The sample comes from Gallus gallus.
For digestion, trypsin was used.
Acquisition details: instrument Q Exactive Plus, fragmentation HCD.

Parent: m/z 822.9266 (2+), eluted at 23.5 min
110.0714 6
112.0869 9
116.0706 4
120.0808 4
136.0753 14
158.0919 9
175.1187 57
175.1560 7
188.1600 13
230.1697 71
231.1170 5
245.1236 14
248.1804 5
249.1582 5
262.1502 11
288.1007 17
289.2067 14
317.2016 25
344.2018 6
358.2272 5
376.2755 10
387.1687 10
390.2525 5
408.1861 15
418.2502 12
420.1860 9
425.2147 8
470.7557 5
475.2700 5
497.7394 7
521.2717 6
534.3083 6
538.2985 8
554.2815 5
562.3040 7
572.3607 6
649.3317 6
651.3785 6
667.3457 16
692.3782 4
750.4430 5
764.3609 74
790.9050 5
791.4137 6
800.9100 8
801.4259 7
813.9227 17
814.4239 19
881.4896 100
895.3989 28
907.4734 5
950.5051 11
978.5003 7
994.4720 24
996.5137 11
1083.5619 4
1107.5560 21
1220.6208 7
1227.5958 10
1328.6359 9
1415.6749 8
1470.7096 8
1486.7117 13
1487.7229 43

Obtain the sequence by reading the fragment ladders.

The precursor m/z of 822.9266 at charge 2+ translates to a neutral mass of 1643.839 Da.

y-ion ladder, read starting at the C-terminus, from H2O plus a proton (19.018):
y1 175.1187: +156.1009 = R
y2 262.1502: +87.0315 = S
y3 425.2147: +163.0645 = Y
y4 538.2985: +113.0838 = L/I
y5 651.3785: +113.0800 = L/I
y6 750.4430: +99.0645 = V
y7 881.4896: +131.0466 = M
y8 996.5137: +115.0241 = a gap consistent with D
y9 1083.5619: +87.0482 = S
y11 1227.5958: +144.0339 = maybe G + S; order not shown
y12 1328.6359: +101.0401 = T
Delta (MH+ - last y): 316.21 = S with the terminal +229.16

b series read N-terminus first; origin at a proton (1.007):
b1 317.2016: +316.1943 = S with the terminal +229.16
b2 418.2502: +101.0486 = T
b3 475.2700: +57.0198 = G
b4 562.3040: +87.0340 = S
b5 649.3317: +87.0277 = S
b6 764.3609: +115.0292 = a gap consistent with D
b7 895.3989: +131.0380 = M
b8 994.4720: +99.0731 = V
b9 1107.5560: +113.0840 = L/I
b10 1220.6208: +113.0648 = L/I
b12 1470.7096: +250.0888 = maybe S + Y; order not shown
How far from the last b ion to MH+ minus water? 156.13 = R

Result: [+229.1629]-STGSS[115.0292 Da]MVLLYSR, incomplete where a mass is shown. Leu and Ile weigh the same, so both are written L.

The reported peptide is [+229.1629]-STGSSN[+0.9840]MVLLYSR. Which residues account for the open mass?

The gap of 115.0292 is N[+0.9840], calculated 115.027.
Peptide mass: 1643.839 Da (calculated).

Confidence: 99%
Labelled peaks:
m/z 881.4896: y(7)
m/z 764.3609: b(6)
m/z 230.1697: intact tag
m/z 175.1187: y(1)
m/z 895.3989: b(7)
m/z 317.2016: b(1)
m/z 994.4720: b(8)
m/z 1107.5560: b(9)
m/z 814.4239: parent-NH3^2
m/z 813.9227: parent-H2O^2
m/z 408.1861: y(3)-NH3
m/z 289.2067: a(1)
m/z 136.0753: immonium Y
m/z 245.1236: y(2)-NH3
m/z 418.2502: b(2)
m/z 262.1502: y(2)
m/z 996.5137: y(8)
m/z 1227.5958: y(11)
m/z 158.0919: y(1)-NH3
m/z 1328.6359: y(12)
m/z 112.0869: immonium R-NH3
m/z 1470.7096: b(12)
m/z 425.2147: y(3)
m/z 538.2985: y(4)
m/z 562.3040: b(4)
m/z 1220.6208: b(10)
m/z 978.5003: y(8)-H2O
m/z 649.3317: b(5)
m/z 521.2717: y(4)-NH3
m/z 344.2018: internal-MVL
m/z 534.3083: a(4)
m/z 651.3785: y(5)
m/z 390.2525: a(2)
m/z 231.1170: internal-MV
m/z 475.2700: b(3)
m/z 750.4430: y(6)
m/z 1083.5619: y(9)